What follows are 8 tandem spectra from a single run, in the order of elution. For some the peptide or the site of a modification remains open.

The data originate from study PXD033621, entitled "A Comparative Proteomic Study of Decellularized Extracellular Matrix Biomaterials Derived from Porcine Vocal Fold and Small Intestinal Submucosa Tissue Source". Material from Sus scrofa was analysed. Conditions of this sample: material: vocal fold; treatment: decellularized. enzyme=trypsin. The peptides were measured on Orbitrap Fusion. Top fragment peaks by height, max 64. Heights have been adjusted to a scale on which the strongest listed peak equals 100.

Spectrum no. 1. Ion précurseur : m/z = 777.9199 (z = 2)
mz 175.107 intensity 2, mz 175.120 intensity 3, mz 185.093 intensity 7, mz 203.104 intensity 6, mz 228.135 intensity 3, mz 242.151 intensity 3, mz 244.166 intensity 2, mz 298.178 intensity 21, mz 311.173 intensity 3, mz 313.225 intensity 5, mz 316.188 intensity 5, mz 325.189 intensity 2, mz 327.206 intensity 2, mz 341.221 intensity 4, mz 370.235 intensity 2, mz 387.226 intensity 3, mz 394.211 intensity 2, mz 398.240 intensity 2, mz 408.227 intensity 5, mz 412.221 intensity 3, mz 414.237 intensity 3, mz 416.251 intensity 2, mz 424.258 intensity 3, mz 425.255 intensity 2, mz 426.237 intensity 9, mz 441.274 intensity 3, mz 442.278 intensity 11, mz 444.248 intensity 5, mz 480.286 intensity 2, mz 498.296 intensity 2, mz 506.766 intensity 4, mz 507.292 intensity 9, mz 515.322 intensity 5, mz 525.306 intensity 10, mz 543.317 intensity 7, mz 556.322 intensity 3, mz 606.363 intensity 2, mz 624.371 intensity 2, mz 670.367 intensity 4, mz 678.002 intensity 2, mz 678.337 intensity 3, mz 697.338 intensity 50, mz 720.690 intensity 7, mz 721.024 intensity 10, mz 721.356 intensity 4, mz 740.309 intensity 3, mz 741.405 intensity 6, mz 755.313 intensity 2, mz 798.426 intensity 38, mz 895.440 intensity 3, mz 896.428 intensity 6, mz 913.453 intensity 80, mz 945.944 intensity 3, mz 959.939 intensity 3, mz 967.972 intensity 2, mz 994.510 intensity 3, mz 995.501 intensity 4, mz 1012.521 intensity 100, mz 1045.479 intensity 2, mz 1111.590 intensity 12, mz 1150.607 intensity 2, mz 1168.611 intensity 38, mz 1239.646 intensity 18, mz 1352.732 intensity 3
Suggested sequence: TTLAGVVN[Deamidated]GANNPGIR (0.99)
Modified residues: deamidation on N8
Peak annotations: a2 at 175.107, y1 at 175.120, b2-H2O at 185.093, b2 at 203.104, AGV internal at 228.135, LAG internal at 242.151, b3-H2O at 298.178, b3 at 316.188, AGVV internal at 327.206, LAGV internal at 341.221, b4 at 387.226, a5 at 416.251, y4-NH3 at 425.255, b5-H2O at 426.237, y4 at 442.278, b5 at 444.248, y10++ at 506.766, a6 at 515.322, b6-H2O at 525.306, b6 at 543.317, y5 at 556.322, b7-H2O at 624.371, y6 at 670.367, y7 at 741.405, y8 at 798.426, y9-NH3 at 896.428, y9 at 913.453, y10-NH3 at 995.501, y10 at 1012.521, y11 at 1111.590, y12 at 1168.611, y13 at 1239.646, y14 at 1352.732

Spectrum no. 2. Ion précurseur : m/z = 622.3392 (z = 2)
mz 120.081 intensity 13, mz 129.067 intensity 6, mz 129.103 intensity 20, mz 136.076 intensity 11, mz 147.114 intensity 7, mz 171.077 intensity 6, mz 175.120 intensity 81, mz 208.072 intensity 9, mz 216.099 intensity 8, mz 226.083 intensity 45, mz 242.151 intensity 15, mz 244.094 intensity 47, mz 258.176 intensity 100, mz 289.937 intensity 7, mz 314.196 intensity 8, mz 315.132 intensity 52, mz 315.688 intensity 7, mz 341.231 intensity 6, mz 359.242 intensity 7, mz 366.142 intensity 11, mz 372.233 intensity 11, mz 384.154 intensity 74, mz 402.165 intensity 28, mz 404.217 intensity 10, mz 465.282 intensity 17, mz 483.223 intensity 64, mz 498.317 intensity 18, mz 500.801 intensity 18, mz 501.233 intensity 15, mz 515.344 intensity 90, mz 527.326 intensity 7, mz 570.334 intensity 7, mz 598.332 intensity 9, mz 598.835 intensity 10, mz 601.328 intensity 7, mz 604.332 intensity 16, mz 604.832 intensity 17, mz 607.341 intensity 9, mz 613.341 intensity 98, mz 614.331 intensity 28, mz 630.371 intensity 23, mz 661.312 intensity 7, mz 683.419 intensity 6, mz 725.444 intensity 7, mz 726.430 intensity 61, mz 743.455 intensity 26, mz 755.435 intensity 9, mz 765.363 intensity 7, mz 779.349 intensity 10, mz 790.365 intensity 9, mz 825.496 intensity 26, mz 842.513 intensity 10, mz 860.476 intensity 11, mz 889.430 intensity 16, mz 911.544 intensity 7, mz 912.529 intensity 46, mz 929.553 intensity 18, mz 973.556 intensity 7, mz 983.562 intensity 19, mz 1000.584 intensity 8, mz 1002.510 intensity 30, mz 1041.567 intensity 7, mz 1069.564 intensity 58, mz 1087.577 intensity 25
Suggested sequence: [Formyl]-SQASVLDAIRR (0.90)
Modified residues: formylation on the N-terminus
Peak annotations: y1 at 175.120, a2 at 216.099, b2-H2O at 226.083, b2 at 244.094, y2-NH3 at 314.196, b3 at 315.132, y5++ at 315.688, AIR internal at 341.231, y6++ at 372.233, b4-H2O at 384.154, b4 at 402.165, y8++ at 465.282, b5-H2O at 483.223, y4-NH3 at 498.317, y9++ at 500.801, b5 at 501.233, y4 at 515.344, precursor-H2O++ at 613.341, y5 at 630.371, y6-H2O at 725.444, y6-NH3 at 726.430, y6 at 743.455, y7-NH3 at 825.496, y8-H2O at 911.544, y8-NH3 at 912.529, y8 at 929.553, y9-NH3 at 983.562, y9 at 1000.584, a10 at 1041.567, b10 at 1069.564

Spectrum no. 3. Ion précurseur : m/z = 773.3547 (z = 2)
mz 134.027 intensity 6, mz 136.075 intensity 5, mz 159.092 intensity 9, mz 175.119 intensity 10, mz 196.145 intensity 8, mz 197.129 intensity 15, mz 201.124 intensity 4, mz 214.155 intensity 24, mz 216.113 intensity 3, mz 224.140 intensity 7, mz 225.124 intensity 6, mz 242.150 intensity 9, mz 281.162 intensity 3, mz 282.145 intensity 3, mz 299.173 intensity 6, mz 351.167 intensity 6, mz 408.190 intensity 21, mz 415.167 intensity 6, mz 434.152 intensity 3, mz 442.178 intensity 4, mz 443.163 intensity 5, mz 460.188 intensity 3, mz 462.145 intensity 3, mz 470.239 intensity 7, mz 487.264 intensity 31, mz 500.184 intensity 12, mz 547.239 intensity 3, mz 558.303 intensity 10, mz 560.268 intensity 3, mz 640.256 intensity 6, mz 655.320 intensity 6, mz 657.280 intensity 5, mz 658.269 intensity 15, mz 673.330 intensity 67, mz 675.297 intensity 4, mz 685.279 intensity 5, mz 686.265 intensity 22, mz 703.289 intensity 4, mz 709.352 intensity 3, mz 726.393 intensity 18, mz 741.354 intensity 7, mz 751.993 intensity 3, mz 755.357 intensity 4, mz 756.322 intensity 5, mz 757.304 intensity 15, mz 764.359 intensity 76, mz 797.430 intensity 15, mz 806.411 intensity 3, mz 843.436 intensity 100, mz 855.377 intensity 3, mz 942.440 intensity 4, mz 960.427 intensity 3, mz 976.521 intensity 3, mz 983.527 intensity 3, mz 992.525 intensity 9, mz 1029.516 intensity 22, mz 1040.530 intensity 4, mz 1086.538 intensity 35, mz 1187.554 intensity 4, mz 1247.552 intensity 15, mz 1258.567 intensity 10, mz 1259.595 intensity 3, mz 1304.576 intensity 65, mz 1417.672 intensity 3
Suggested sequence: QLGC[Carboxymethyl]GWAVS[Formyl]APGSAR (0.90)
Modified residues: carboxymethylation on C4 and formylation on S9
Peak annotations: imm W at 159.092, y1 at 175.119, a2 at 214.155, b2-H2O at 224.140, b2-NH3 at 225.124, b2 at 242.150, b3-H2O at 281.162, b3-NH3 at 282.145, b3 at 299.173, b4-H2O at 442.178, b4-NH3 at 443.163, b4 at 460.188, GC[Carboxymethyl]GW internal at 462.145, y5-NH3 at 470.239, y5 at 487.264, b5-NH3 at 500.184, y6 at 558.303, y7-H2O at 655.320, y7 at 673.330, a6 at 675.297, b6-H2O at 685.279, b6-NH3 at 686.265, b6 at 703.289, b7-H2O at 756.322, b7-NH3 at 757.304, precursor-H2O++ at 764.359, y9 at 843.436, y10 at 1029.516, y11 at 1086.538, y12 at 1247.552, y13 at 1304.576

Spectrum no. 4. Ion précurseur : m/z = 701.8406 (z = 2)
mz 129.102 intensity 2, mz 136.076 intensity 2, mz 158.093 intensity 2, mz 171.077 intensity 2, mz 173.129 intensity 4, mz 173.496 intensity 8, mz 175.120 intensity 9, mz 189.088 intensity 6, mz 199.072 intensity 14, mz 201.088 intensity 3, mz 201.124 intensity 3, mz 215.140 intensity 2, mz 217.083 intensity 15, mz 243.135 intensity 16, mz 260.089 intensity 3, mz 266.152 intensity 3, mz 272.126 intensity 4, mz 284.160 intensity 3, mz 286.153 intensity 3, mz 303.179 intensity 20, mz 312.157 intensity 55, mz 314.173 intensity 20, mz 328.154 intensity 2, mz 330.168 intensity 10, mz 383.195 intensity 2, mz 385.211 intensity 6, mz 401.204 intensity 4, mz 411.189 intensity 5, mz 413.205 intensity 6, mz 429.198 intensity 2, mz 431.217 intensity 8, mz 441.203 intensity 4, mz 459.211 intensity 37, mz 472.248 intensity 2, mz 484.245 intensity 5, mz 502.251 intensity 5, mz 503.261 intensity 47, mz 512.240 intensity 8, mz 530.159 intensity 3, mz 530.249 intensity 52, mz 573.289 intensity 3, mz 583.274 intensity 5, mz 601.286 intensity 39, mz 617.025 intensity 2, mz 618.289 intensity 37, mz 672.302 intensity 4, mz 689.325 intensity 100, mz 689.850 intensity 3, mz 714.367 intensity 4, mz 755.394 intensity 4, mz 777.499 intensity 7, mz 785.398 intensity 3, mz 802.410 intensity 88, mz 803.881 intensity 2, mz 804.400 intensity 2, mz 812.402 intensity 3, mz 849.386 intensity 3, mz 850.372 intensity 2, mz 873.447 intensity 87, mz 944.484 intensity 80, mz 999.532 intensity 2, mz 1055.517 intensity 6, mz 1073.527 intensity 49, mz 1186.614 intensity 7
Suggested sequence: [Formyl]-ASLETAIADAEQR (0.70); ASLET[Formyl]AIADAEQR (0.10); AS[Formyl]LETAIADAEQR (0.05)
Peak annotations under the best match: y1-NH3 at 158.093, SL-CO internal at 173.129, y1 at 175.120, AE internal at 201.088, SL internal at 201.124, LE-CO internal at 215.140, LE internal at 243.135, y2-NH3 at 286.153, y2 at 303.179, SLE-H2O internal at 312.157, SLE internal at 330.168, a4 at 401.204, b4-H2O at 411.189, b4 at 429.198, SLET internal at 431.217, a5 at 502.251, y4 at 503.261, b5-H2O at 512.240, b5 at 530.249, a6 at 573.289, b6-H2O at 583.274, b6 at 601.286, y5 at 618.289, y6-NH3 at 672.302, y6 at 689.325, b7 at 714.367, y7 at 802.410, y8 at 873.447

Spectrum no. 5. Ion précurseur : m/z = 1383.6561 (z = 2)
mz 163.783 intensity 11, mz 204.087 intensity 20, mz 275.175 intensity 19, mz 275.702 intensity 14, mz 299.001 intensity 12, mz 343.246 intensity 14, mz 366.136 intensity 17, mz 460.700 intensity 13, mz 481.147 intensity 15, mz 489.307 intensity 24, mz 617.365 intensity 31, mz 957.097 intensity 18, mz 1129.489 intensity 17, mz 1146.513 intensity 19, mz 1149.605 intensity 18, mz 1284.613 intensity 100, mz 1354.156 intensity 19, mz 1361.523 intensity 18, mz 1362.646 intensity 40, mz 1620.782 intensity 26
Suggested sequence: LLEDGEDFNLGDALDSSN[Deamidated]SRQTIQK (0.25); LLEDGEDFNLGDALDSSNSRQ[Deamidated]TIQK (0.15); LLEDGEDFNLGDALDSSNSRQTIQ[Deamidated]K (0.05)
Peak annotations under the best match: y2 at 275.175, y4 at 489.307, y5 at 617.365, b10-NH3 at 1129.489, b10 at 1146.513, y10 at 1149.605, y15 at 1620.782

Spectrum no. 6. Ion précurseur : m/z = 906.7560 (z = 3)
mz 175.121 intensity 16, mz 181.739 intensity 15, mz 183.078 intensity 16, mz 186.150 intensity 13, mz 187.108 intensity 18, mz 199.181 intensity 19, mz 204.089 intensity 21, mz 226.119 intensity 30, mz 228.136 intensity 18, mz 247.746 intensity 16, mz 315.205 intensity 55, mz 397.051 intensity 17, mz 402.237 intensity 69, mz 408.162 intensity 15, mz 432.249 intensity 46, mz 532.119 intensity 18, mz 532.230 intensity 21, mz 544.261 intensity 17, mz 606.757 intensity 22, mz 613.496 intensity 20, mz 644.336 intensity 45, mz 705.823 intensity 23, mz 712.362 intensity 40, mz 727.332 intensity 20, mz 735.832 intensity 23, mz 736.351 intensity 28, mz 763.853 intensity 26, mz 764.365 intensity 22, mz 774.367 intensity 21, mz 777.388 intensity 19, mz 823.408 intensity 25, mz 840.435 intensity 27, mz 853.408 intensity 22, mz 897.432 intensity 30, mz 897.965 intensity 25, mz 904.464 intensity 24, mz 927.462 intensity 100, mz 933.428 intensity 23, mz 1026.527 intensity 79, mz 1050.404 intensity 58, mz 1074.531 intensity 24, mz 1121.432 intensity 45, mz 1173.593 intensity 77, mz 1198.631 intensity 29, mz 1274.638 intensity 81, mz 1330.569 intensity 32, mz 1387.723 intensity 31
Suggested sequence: MAHIGQNTC[Carboxymethyl]TGSALTFVSQYFSPAK via the M+1 peak (0.75); MAHIGQN[Deamidated]TC[Carboxymethyl]TGSALTFVSQYFSPAK (0.10)
Peak annotations under the best match: VS internal at 187.108, y3 at 315.205, y4 at 402.237, y6 at 712.362, b15-H2O++ at 763.853, y7-NH3 at 823.408, y7 at 840.435, b8 at 853.408, y8 at 927.462, y9 at 1026.527, y10 at 1173.593, y11 at 1274.638, b13 at 1330.569, y12 at 1387.723

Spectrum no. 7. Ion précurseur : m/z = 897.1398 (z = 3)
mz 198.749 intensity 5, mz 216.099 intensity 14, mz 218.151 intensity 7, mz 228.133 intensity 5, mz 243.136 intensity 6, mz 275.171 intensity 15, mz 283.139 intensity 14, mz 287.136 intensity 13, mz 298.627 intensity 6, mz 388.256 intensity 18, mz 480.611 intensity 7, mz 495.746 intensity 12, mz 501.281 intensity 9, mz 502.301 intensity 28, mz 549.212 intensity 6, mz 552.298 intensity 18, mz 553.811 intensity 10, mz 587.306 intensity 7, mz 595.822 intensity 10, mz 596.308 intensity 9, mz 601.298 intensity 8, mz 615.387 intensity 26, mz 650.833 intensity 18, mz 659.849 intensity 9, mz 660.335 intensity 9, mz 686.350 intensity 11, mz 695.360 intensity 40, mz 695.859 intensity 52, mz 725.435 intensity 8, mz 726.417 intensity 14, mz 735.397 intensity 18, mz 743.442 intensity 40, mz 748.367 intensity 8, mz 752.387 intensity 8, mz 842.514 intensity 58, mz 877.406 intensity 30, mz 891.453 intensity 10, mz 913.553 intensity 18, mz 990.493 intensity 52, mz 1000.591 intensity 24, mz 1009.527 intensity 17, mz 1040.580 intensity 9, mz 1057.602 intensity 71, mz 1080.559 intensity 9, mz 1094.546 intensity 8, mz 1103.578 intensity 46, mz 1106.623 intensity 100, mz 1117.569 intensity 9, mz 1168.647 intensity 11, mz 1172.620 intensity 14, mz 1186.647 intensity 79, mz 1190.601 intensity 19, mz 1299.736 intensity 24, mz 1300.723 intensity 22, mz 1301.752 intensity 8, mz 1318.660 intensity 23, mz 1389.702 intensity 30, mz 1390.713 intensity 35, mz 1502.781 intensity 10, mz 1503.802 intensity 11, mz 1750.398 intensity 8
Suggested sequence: SDRLEFELLSQAIEGSAVQLNLGAK via the M+1 peak (0.85)
Modified residues: none
Peak annotations: SQ internal at 216.099, y2 at 218.151, VQ internal at 228.133, y5-NH3++ at 243.136, y3 at 275.171, SQA internal at 287.136, y4 at 388.256, b8++ at 495.746, y5 at 502.301, b9++ at 552.298, b5 at 601.298, y6 at 615.387, b11-H2O++ at 650.833, b11++ at 659.849, b12-H2O++ at 686.350, b12++ at 695.360, b12++ isotope at 695.859, y7-NH3 at 726.417, y7 at 743.442, b6 at 748.367, y8 at 842.514, b7 at 877.406, y9 at 913.553, b8 at 990.493, y10 at 1000.591, y11-NH3 at 1040.580, y11 at 1057.602, b9 at 1103.578, y12-H2O at 1168.647, y12 at 1186.647, b10 at 1190.601, y13 at 1299.736, b11 at 1318.660, b12 at 1389.702, b12 isotope at 1390.713, b13 at 1502.781

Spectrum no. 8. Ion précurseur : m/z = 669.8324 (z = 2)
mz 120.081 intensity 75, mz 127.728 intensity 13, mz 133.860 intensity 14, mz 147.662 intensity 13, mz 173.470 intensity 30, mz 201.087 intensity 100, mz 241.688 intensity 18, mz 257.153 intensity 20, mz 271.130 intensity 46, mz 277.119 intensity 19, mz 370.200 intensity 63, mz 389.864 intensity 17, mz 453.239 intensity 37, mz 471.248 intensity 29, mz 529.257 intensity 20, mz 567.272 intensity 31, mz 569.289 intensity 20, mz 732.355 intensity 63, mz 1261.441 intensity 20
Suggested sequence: [Formyl]-EIVTNFLAGFEA (0.40)
Peak annotations: imm F at 120.081, y2-H2O at 201.087, b2 at 271.130, FE internal at 277.119, b3 at 370.200, b4-H2O at 453.239, b4 at 471.248, b5-H2O at 567.272, b6 at 732.355